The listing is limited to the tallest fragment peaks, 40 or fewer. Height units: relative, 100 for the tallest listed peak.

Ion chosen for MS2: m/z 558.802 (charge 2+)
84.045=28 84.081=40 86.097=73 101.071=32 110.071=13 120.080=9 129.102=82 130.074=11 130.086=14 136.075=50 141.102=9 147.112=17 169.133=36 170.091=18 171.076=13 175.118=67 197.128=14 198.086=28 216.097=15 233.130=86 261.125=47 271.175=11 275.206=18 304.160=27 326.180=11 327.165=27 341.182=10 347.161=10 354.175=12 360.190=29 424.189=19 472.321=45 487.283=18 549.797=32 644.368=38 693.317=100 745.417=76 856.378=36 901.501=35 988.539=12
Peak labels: y1 +R = 175.118 | y4 +ALL = 472.321 | y6 +GD = 644.368 | y7 +T = 745.417 | y9 +GV = 901.501 | y10 +S = 988.539 | b2 +QS = 216.097 | y2-NH3 = 271.175 | b2-H2O = 198.086 | b4-H2O = 354.175 | a1 = 101.071 | precursor-H2O++ = 549.797 | immonium Q-NH3 = 84.045 | immonium L/I = 86.097
Ranking:
1) QSGVTGDALLR	0.99
Intensity explained: 40%; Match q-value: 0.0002; Taxon: Nitrospira moscoviensis; Order taken from the database: G3-V4, G6-D7, A8-L10

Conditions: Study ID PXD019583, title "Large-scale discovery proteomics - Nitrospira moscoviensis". Sample origin: Nitrospira moscoviensis. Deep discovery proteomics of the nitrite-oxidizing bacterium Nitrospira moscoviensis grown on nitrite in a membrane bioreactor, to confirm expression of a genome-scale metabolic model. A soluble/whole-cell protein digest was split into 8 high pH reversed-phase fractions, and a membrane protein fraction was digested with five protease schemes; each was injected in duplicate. Experimental condition: run type: fraction series; strain: M-1; genome: NZ_CP011801.1; material: cells; medium: NOB mineral salts medium with nitrite; setting: membrane bioreactor, steady state; extract: soluble protein fraction, high pH reversed-phase fractionated; fraction: high pH fraction 3. Protease for the digest: trypsin. Which instrument? Q Exactive.